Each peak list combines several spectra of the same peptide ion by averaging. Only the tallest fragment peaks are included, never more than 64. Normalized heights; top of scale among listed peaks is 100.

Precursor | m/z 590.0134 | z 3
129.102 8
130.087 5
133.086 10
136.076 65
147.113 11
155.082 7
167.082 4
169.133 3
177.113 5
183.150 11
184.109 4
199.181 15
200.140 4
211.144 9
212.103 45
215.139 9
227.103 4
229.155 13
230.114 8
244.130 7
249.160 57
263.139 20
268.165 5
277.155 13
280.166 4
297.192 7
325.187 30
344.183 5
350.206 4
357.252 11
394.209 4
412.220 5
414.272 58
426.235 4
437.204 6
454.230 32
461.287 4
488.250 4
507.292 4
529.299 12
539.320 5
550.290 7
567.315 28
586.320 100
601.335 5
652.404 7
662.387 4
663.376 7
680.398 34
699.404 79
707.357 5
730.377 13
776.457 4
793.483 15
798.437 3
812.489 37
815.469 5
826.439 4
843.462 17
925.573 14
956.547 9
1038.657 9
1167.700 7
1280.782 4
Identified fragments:
147.113 y1
357.252 y3
414.272 y4
529.299 y5
586.320 y6
699.404 y7
350.206 y7++
812.489 y8
925.573 y9
1038.657 y10
1167.700 y11
1280.782 y12
277.155 b2
488.250 b4
601.335 b5
730.377 b6
843.462 b7
956.547 b8
129.102 y1-H2O
130.087 y1-NH3
826.439 b7-NH3
249.160 a2
815.469 a7
155.082 int GP
183.150 int PL-CO
184.109 int PN-CO
211.144 int PL
212.103 int PN
268.165 int GPL
325.187 int PNI
454.230 int PNIE
567.315 int PNIEL
680.398 int PNIELL
136.076 immonium Y
Plausible peptides:
- LYPNIELLILGDGPLK [99%]
PTMs: none | Cleavages seen: 12 of 15

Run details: The sample was sourced from Escherichia coli. Ion dissociation was performed by HCD.